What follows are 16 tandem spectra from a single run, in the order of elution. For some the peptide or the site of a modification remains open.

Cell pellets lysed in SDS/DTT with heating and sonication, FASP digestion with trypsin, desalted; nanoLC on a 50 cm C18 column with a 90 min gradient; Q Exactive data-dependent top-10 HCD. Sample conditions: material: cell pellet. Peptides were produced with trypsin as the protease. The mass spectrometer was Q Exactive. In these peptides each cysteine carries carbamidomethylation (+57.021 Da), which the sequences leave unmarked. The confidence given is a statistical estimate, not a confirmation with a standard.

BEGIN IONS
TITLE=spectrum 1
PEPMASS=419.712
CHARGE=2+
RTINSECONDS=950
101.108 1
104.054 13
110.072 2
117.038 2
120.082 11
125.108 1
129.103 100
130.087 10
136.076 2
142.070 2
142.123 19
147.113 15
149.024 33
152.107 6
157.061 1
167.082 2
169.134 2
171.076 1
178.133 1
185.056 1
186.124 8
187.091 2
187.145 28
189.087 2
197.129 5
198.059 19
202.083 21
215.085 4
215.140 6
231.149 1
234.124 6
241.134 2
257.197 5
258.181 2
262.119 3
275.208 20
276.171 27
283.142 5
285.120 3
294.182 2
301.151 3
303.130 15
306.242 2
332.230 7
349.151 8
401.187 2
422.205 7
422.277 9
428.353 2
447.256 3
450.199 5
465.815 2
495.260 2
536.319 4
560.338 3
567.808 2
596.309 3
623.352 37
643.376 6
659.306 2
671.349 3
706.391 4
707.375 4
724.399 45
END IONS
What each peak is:
129.103  y1-H2O
275.208  y2
147.113  y1
104.054  imm M
130.087  y1-NH3
332.230  y3
643.376  y6-CH4SO
257.197  y2-H2O
215.085  b2-CH4SO
707.375  y6
560.338  y5
447.256  y4
258.181  y2-NH3
101.108  imm K
Best match: MM(ox)LDGKK
Match probability: 70%
Alternatives: M(ox)MLDGKK (confidence 20%)
Positional isomers that this scan does not fully resolve.
Looks chimeric with: ITSNFKK (2+, m/z 419.25): b2 215.140, y3 422.277, y4 536.319, y5 623.352, y6 724.399

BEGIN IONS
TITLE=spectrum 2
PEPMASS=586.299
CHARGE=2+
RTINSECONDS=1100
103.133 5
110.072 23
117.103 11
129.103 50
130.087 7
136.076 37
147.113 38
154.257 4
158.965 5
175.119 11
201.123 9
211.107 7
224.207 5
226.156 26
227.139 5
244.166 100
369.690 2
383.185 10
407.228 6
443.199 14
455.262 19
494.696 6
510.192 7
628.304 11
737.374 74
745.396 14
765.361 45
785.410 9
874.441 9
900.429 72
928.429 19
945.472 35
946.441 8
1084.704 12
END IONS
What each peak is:
244.166  y2
737.374  a6
900.429  a7
129.103  y1-H2O
765.361  b6
147.113  y1
136.076  imm Y
226.156  y2-H2O
110.072  imm H
928.429  b7
628.304  b5
383.185  b6++
201.123  a2
211.107  b2-H2O
130.087  y1-NH3
407.228  y3
227.139  y2-NH3
Best match: DIRENHYPK
Match probability: 99%
Alternatives: nothing close

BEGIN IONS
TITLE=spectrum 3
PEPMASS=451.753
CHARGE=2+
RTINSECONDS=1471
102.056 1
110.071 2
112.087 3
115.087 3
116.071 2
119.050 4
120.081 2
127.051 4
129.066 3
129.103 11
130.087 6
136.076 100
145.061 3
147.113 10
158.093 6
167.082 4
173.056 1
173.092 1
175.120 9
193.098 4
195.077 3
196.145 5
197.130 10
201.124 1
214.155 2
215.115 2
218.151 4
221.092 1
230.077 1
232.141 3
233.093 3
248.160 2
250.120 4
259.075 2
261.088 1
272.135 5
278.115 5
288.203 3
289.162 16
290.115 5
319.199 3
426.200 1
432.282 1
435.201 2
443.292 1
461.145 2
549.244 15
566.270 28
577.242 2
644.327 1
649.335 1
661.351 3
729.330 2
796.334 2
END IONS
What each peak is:
129.103  y1-H2O
147.113  y1
130.087  y1-NH3
218.151  y2
319.199  y3
661.351  y6
214.155  a2
201.124  y2-NH3
432.282  y4
644.327  y6-NH3
Best match: QINDLTAK
Match probability: 90%
Alternatives: nothing close

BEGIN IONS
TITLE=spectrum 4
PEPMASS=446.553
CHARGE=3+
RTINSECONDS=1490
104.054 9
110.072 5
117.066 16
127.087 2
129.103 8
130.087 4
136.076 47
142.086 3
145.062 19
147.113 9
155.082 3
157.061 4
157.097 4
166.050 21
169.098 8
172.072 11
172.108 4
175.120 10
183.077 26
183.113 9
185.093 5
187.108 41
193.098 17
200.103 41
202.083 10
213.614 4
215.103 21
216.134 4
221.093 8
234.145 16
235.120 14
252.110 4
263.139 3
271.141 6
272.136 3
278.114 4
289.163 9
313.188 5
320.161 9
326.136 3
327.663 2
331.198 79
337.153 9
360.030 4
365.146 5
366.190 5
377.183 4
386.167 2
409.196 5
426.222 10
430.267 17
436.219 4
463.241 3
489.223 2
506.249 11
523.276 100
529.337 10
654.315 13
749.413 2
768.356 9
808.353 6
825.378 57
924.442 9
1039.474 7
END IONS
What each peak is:
523.276  y4
825.378  y7
187.108  internal-VD-CO
200.103  b2
183.077  b2-NH3
215.103  internal-VD
235.120  internal-PH
654.315  y5
506.249  y4-NH3
172.072  internal-GN
426.222  y3
175.120  y1
104.054  imm M
924.442  y8
289.163  y2
768.356  y6
129.103  internal-VG-CO
1039.474  y9
271.141  internal-VGN
808.353  y7-NH3
110.072  imm H
409.196  y3-NH3
157.097  internal-VG
252.110  internal-HN
172.108  a2
213.614  y3++
272.136  y2-NH3
386.167  internal-DVGN
327.663  y5++
Best match: AQVDVGNMPHNR
Match probability: 99%
Alternatives: nothing close
Looks chimeric with: SGGYVVPSK (2+, m/z 447.24): b2 145.062, y1 147.113, b3 202.083, y2 234.145, y3 331.198, b4 365.146, y4 430.267, y5 529.337

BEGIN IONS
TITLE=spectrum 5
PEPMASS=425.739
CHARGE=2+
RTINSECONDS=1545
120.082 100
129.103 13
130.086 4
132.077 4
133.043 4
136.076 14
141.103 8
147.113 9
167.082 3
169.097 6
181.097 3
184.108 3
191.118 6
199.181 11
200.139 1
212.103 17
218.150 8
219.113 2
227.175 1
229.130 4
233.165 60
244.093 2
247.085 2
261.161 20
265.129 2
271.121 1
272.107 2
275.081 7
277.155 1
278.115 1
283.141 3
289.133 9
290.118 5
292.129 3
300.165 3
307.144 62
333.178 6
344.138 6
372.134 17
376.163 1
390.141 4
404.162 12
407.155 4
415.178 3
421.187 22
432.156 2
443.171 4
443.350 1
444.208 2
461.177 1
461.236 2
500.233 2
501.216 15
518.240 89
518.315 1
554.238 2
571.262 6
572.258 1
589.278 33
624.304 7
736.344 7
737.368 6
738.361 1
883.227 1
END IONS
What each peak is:
136.076  imm Y
129.103  y1-H2O
199.181  a2
147.113  y1
218.150  y2
624.304  y5
333.178  y3
130.086  y1-NH3
461.236  y4
444.208  y4-NH3
227.175  b2
200.139  y2-H2O
Best match: ILYQDAK
Match probability: 90%
Alternatives: nothing close
Looks chimeric with: IFAPNCK (2+, m/z 425.22): b2 261.161, y2 307.144, y3 421.187, y4 518.240, y5 589.278, y6 736.344

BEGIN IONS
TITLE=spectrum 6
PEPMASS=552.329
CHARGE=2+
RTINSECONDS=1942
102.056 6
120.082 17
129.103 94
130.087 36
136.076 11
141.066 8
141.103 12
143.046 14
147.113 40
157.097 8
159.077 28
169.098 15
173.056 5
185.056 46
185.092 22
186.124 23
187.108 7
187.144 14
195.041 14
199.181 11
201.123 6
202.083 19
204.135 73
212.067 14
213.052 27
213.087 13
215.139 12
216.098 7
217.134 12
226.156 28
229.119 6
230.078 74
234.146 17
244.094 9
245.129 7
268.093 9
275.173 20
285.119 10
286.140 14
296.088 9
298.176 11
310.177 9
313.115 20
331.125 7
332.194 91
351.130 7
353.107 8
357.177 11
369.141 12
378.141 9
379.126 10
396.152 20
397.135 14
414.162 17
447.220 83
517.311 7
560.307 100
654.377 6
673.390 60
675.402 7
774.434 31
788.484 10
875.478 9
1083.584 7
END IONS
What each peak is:
129.103  y1-H2O
147.113  y1
130.087  y1-NH3
120.082  imm F
169.098  b2
141.103  a2
788.484  y7
675.402  y6
102.056  imm E
Best match: APFLKVEATK
Match probability: 65%
Alternatives: APFIKVEATK (confidence 25%)
Mass alone cannot separate the I and L versions.
Looks chimeric with: DNTTIIDGAGK (2+, m/z 552.78): y2 204.135, b2 230.078, y3 275.173, b3 331.125, y4 332.194, y5 447.220, y6 560.307, y7 673.390, y8 774.434, y9 875.478

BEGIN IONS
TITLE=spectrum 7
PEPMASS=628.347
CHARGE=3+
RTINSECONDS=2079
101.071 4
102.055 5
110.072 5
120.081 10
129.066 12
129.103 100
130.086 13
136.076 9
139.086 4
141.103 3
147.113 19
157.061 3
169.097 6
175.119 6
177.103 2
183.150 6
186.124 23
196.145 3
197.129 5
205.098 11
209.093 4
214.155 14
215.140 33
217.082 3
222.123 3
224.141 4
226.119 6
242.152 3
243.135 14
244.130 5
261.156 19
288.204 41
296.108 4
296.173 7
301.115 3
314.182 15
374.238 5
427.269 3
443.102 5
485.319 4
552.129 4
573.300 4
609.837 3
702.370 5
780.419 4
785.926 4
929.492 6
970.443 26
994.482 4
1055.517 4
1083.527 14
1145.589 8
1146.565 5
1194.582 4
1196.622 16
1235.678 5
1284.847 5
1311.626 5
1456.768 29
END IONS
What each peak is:
129.103  y1-H2O
1456.768  y12
186.124  b2
261.156  y2
147.113  y1
314.182  b3
130.086  y1-NH3
1145.589  y9
296.173  b3-H2O
169.097  b2-NH3
244.130  y2-NH3
374.238  y3
102.055  imm E
573.300  y9++
101.071  imm Q
427.269  b4
Best match: GKQIPLTERDEEIINK
Match probability: 90%
Alternatives: nothing close

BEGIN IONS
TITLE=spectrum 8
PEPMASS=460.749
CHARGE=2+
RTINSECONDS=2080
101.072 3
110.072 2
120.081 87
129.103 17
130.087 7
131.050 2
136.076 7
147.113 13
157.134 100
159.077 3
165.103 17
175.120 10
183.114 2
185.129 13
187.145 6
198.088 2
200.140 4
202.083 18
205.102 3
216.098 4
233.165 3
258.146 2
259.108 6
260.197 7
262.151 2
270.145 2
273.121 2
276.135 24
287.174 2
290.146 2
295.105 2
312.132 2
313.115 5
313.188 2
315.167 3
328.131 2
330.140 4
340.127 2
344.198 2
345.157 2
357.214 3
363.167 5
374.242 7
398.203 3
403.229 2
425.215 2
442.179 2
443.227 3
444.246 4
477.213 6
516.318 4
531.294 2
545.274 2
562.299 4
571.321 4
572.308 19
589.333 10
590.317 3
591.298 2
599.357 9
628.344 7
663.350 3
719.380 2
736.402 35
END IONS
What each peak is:
175.120  y1
599.357  y5-CH4SO
516.318  y4
663.350  y5
159.077  b2
403.229  y3
290.146  y2
273.121  y2-NH3
258.146  b3
Best match: TGVM(ox)LIDR
Match probability: 90%
Alternatives: nothing close

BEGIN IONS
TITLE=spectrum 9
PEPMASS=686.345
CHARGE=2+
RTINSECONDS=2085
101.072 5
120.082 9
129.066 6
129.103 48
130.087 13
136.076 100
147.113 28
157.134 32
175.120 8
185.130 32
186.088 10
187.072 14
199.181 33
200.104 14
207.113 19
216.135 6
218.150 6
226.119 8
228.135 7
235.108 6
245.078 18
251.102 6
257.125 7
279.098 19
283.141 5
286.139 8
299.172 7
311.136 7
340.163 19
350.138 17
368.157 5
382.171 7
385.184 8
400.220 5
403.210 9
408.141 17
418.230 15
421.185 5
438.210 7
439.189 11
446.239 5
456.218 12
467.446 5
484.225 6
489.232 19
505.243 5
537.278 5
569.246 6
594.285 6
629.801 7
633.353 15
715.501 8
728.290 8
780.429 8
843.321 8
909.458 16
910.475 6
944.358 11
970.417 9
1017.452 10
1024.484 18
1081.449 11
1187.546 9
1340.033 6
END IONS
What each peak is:
136.076  imm Y
129.103  y1-H2O
157.134  a2
185.130  b2
147.113  y1
1024.484  y9
408.141  internal-YDE
909.458  y8
633.353  y6
418.230  y4
130.087  y1-NH3
120.082  imm F
1187.546  y10
780.429  y7
629.801  y11++
218.150  y2
594.285  y10++
446.239  y8-H2O++
400.220  y4-H2O
Best match: IAYDEFSKEAAK
Match probability: 99%
Alternatives: nothing close

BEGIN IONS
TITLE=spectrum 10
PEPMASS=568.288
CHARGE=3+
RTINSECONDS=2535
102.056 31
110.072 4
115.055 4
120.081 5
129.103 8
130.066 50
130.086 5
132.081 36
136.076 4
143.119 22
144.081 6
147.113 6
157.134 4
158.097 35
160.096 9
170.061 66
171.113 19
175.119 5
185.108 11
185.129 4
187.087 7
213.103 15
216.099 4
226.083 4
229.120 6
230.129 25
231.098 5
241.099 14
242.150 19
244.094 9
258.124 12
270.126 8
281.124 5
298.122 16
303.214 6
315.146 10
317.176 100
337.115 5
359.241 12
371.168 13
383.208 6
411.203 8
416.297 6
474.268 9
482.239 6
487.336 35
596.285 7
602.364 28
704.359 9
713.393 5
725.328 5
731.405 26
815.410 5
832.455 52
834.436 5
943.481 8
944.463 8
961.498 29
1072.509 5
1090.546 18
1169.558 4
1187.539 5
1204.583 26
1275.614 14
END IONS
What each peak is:
832.455  y7
487.336  y4
102.056  imm E
961.498  y8
602.364  y5
1204.583  y10
731.405  y6
230.129  a2
242.150  internal-AGL
1090.546  y9
1275.614  y11
258.124  b2
315.146  b3
129.103  y1-H2O
943.481  y8-H2O
944.463  y8-NH3
596.285  b6-NH3
416.297  y3
303.214  y2
147.113  y1
713.393  y6-H2O
725.328  b7-NH3
130.086  y1-NH3
Best match: WAGLANEETEDALRK
Match probability: 99%
Alternatives: nothing close

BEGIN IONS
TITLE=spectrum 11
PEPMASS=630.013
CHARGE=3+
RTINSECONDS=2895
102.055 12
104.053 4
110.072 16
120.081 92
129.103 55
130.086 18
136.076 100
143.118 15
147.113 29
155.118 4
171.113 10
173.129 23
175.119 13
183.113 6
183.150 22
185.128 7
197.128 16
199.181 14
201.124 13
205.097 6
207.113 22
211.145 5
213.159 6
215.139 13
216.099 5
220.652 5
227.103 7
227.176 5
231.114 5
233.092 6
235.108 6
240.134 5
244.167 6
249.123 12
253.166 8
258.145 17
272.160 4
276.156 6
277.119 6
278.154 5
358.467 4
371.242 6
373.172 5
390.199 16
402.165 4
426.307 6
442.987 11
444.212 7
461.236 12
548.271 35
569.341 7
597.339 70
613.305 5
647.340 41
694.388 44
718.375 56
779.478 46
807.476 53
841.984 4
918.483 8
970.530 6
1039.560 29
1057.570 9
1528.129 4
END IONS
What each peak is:
136.076  imm Y
597.339  b5
718.375  y7
129.103  y1-H2O
807.476  b7
779.478  a7
694.388  b6
647.340  y6
548.271  y5
1039.560  b9-H2O
147.113  y1
173.129  internal-SI-CO
183.150  internal-PI-CO
130.086  y1-NH3
258.145  y2-H2O
390.199  y3
143.118  internal-AV-CO
201.124  internal-SI
102.055  imm E
461.236  y4
171.113  internal-AV
1057.570  b9
253.166  b2-NH3
918.483  y9
569.341  a5
227.103  internal-PE
185.128  internal-IA
444.212  y4-NH3
183.113  internal-SI-H2O
970.530  b8
371.242  b3
276.156  y2
373.172  y3-NH3
211.145  internal-PI
402.165  internal-SANE
272.160  internal-SIA
Best match: LRTPEPIYSIAVSANEK
Match probability: 99%
Alternatives: nothing close

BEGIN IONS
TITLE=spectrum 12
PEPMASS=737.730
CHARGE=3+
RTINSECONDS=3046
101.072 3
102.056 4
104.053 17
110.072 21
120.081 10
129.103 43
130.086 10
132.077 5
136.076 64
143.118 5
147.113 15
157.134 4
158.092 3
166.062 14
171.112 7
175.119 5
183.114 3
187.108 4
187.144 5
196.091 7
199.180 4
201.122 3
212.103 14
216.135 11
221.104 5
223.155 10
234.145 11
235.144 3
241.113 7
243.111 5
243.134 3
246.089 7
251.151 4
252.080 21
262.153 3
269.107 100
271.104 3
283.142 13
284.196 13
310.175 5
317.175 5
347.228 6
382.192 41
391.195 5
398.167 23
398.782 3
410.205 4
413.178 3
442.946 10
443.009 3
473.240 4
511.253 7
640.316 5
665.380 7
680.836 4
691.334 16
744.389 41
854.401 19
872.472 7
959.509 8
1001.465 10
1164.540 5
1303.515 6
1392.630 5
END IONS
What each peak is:
269.107  b2
129.103  y1-H2O
382.192  b3
744.389  y7
398.167  internal-PNAD
110.072  imm H
104.053  imm M
147.113  y1
212.103  internal-PN
283.142  internal-PNA
284.196  internal-ILG
234.145  y2
216.135  y2-H2O
223.155  internal-HI-CO
130.086  y1-NH3
959.509  y9
665.380  b6
246.089  internal-MN
241.113  a2
511.253  b9-NH3++
171.112  internal-LG
872.472  y8
347.228  y3
143.118  internal-LG-CO
243.111  internal-NQ
251.151  internal-HI
101.072  imm Q
201.122  internal-IS
183.114  internal-IS-H2O
Best match: MHILGIMNQTISKPNADISK
Match probability: 90%
Alternatives: nothing close

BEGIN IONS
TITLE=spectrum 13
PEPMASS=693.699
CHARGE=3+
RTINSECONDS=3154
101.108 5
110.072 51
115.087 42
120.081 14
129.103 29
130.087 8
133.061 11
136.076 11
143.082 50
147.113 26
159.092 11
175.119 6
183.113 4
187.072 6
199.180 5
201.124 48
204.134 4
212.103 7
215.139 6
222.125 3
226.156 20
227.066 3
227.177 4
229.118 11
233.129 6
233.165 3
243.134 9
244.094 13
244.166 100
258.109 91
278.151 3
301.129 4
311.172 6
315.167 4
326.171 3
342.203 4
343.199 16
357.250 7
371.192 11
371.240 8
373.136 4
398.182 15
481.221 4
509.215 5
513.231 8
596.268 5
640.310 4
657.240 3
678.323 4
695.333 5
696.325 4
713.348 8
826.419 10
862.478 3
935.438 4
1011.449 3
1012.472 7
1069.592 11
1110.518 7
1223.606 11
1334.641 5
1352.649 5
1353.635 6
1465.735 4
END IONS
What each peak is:
244.166  y2
258.109  b3
110.072  imm H
143.082  b2
201.124  internal-TV
115.087  a2
129.103  y1-H2O
147.113  y1
226.156  y2-H2O
343.199  a4
398.182  internal-PYH
229.118  internal-DI
1069.592  y10
371.192  b4
136.076  imm Y
243.134  internal-LE
130.087  y1-NH3
513.231  internal-PNVSD
357.250  y3
212.103  internal-PN
215.139  internal-LE-CO
311.172  internal-PNV
187.072  internal-AD
199.180  internal-IL-CO
101.108  imm K
342.203  internal-DIL
301.129  internal-YH
183.113  internal-TV-H2O
227.177  internal-IL
Best match: AADILEPYHPNVSDTVIPK
Match probability: 90%
Alternatives: nothing close

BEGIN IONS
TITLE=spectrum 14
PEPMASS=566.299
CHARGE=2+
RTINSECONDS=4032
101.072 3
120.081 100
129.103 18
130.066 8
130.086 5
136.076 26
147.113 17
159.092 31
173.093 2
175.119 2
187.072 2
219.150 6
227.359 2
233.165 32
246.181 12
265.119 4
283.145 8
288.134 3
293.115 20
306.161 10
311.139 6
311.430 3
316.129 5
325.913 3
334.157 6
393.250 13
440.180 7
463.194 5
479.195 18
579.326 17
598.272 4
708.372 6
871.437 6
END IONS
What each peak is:
120.081  imm F
233.165  a2
159.092  imm W
136.076  imm Y
293.115  internal-YE
129.103  y1-H2O
479.195  internal-YEW
147.113  y1
579.326  y4
393.250  y3
246.181  y2
306.161  internal-WF-CO
283.145  internal-FY-CO
440.180  internal-FYE
334.157  internal-WF
311.139  internal-FY
708.372  y5
871.437  y6
316.129  internal-EW
130.086  y1-NH3
265.119  internal-YE-CO
288.134  internal-EW-CO
Best match: IFYEWFVK
Match probability: 99%
Alternatives: nothing close

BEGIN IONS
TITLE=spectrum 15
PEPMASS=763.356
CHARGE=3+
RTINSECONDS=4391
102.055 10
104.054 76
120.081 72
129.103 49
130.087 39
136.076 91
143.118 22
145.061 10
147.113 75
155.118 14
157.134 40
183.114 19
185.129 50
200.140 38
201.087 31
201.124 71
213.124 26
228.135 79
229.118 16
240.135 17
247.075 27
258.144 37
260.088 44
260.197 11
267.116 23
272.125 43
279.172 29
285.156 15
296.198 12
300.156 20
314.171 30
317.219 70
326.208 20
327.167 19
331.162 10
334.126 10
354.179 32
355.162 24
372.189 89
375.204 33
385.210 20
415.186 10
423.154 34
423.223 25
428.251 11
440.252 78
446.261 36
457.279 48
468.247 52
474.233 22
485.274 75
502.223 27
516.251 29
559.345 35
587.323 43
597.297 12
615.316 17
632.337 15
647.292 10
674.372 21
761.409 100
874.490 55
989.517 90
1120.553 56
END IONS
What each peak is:
761.409  y7
136.076  imm Y
989.517  y9
104.054  imm M
147.113  y1
317.219  y3
1120.553  y10
874.490  y8
185.129  b2
129.103  y1-H2O
260.088  internal-SGD
272.125  internal-AEA
157.134  a2
130.087  y1-NH3
446.261  y4
559.345  y5
423.154  internal-YSGD
314.171  b3
516.251  b5
674.372  y6
385.210  b4
300.156  internal-IEG
260.197  y2
428.251  y4-H2O
415.186  internal-DIEG
647.292  b6
102.055  imm E
334.126  internal-AMM
Best match: LAEAMMYSGDVMDLSDIEGIK
Match probability: 99%
Alternatives: nothing close

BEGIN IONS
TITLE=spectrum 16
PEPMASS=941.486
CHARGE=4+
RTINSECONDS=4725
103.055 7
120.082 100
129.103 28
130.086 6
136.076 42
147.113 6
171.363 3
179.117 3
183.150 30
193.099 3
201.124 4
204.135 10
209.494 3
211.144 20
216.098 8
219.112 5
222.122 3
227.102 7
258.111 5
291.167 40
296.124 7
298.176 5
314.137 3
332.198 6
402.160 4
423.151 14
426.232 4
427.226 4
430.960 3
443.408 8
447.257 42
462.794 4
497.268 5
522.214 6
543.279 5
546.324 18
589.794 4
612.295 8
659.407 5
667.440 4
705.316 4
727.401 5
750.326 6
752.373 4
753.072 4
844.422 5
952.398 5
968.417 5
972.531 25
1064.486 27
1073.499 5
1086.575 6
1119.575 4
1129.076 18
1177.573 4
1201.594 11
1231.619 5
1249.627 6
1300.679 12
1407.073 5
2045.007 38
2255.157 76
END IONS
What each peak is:
120.082  imm F
2255.157  y22
447.257  y5
136.076  imm Y
291.167  y3
2045.007  y20
183.150  internal-LP-CO
129.103  y1-H2O
1064.486  b11
972.531  y10
211.144  internal-LP
546.324  y6
423.151  b4
1300.679  y13
1201.594  y12
204.135  y2
612.295  internal-PISQAD
216.098  internal-SQ
227.102  internal-PE
296.124  internal-PES-H2O
522.214  b5
1086.575  y11
147.113  y1
130.086  y1-NH3
750.326  b7
1249.627  y24-NH3++
332.198  internal-IAF
497.268  internal-PISQA
298.176  internal-PIS
659.407  y7
219.112  internal-AF
1119.575  y22-NH3++
1177.573  b12
402.160  internal-SQAD
426.232  internal-PISQ
201.124  internal-IS
314.137  internal-PES
Best match: SGYDVDLGSGIIAFLPISQADSQKVDNPESLVGVSGK
Match probability: 90%
Alternatives: nothing close